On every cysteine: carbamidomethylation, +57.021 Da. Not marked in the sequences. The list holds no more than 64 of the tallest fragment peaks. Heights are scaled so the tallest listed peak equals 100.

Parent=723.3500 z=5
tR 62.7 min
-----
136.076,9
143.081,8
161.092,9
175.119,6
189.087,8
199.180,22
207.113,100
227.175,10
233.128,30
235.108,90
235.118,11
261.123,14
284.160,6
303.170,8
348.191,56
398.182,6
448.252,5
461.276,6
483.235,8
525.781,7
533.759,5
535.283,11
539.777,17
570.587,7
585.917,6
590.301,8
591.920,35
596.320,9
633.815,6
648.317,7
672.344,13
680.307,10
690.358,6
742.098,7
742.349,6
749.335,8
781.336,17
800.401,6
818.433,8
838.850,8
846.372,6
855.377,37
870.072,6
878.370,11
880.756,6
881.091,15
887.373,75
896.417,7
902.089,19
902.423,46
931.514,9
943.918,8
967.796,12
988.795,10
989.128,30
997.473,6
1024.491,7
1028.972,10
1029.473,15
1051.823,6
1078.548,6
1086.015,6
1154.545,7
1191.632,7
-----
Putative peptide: SFLLSTPYPHYHLGLLPDSDM(ox)TSHSQHSTATR
Assignment confidence: almost certain
Competing matches: nothing close
PTMs: oxidation on M21
Molecular formula: C159H238N44O51S
Precursor error: +0.9 ppm
Intensity explained: 77%
Cleavages seen: 17 of 31
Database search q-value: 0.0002
From protein: Disks large homolog 2 (Dlg2, Q91XM9)
Species: Mus musculus
Residues the ladder does not order: S1-F2, S5-T6, P7-Y8, P9-L13, G14-L15, S19-D20, M21-S23, H24-S25, T29-T31
Interpreted peaks: 136.076 is imm Y, 161.092 is int. ST-CO, 175.119 is y1, 189.087 is int. ST, 199.180 is int. LL-CO, 207.113 is a2, 227.175 is int. LL, 233.128 is int. PY-CO, 235.108 is b2, 235.118 is int. PH, 261.123 is int. PY, 348.191 is b3, 398.182 is int. YPH, 448.252 is y4, 461.276 is b4, 535.283 is y5, 591.920 is y16 3+, 672.344 is y6, 680.307 is y12 2+, 749.335 is y14-CH4SO 2+, 781.336 is y14 2+, 800.401 is y7, 838.850 is y15 2+, 855.377 is y16-CH4SO 2+, 878.370 is y16-H2O 2+, 887.373 is y16 2+, 902.089 is y24 3+, 902.423 is y24 3+ 13C, 943.918 is y17 2+, 988.795 is y26 3+, 989.128 is y26 3+ 13C, 1024.491 is y9, 1028.972 is y19 2+, 1029.473 is y19 2+ 13C

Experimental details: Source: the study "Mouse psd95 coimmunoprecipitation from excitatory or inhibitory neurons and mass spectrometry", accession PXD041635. Source organism: Mus musculus. The study identifies PSD95-associated proteins in excitatory versus inhibitory neurons of mouse brain. A Cre-dependent PSD95-GFP knock-in was expressed in CaMKII-positive excitatory or vGAT-positive inhibitory neurons, and PSD95 complexes were pulled down with a GFP nanobody for proteomic analysis. The sample: genotype: PSD95-GFP knock-in, Cre in CaMKII excitatory neurons; neuron type: excitatory; extract: GFP nanobody pull-down of PSD95 complexes. Enzyme used for proteolysis: trypsin. Precursors were fragmented using HCD; instrument: LTQ.